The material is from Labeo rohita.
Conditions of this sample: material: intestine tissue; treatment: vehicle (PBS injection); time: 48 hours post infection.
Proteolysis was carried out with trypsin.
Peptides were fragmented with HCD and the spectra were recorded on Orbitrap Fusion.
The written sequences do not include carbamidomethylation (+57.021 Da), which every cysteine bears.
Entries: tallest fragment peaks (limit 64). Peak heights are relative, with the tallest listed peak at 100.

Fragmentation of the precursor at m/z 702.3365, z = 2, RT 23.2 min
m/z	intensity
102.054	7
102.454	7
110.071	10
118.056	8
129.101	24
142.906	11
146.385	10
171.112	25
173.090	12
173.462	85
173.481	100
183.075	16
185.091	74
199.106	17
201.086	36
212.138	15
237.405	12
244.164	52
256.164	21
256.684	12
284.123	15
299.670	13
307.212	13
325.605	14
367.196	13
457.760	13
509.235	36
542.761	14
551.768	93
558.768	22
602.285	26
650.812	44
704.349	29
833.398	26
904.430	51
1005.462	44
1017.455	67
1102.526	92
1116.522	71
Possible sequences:
1. EATPTAESNSTAPK | probable
Modifications: none
Elemental formula: C57H94N16O25
Monoisotopic mass: 1402.6576 Da
Error: +0.6 ppm
Explained intensity: 43%
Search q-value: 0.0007
Observed mass: 1402.658 Da
Order taken from the database: E1-A2, S8-A12, P13-K14
Annotated peaks: y2 = 244.164, y7 = 704.349, y8 = 833.398, y9 = 904.430, y10 = 1005.462, y11 = 1102.526, y11++ = 551.768, y12++ = 602.285, b2 = 201.086, y1-H2O = 129.101, y11-H2O++ = 542.761, b2-H2O = 183.075, b3-H2O = 284.123, a1 = 102.054, a2 = 173.090